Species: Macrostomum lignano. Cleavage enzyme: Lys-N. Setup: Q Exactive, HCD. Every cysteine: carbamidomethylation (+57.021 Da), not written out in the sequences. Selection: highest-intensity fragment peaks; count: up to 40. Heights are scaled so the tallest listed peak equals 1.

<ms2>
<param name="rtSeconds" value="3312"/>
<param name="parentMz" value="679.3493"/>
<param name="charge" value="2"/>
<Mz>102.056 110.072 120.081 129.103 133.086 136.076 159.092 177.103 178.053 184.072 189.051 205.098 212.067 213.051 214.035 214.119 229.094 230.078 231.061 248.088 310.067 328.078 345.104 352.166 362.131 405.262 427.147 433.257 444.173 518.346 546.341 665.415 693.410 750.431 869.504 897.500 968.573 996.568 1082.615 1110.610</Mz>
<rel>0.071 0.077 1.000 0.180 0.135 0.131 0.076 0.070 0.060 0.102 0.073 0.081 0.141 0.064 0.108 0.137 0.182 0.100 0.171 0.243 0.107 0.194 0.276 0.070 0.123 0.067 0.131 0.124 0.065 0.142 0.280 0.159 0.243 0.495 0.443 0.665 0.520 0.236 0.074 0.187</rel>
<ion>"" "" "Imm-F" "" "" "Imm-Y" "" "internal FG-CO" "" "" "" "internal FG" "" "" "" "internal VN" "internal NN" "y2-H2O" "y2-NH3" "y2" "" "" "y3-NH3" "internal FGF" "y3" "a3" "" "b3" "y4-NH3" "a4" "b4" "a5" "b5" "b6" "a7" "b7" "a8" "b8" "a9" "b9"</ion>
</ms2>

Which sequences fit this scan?
1. RYLLFGFVNND	99%

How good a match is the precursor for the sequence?
Calculated m/z: 679.3486; error: +1.0 ppm.

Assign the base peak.
The ion at m/z 120.081 is Imm-F, corresponding to the immonium ion of phenylalanine.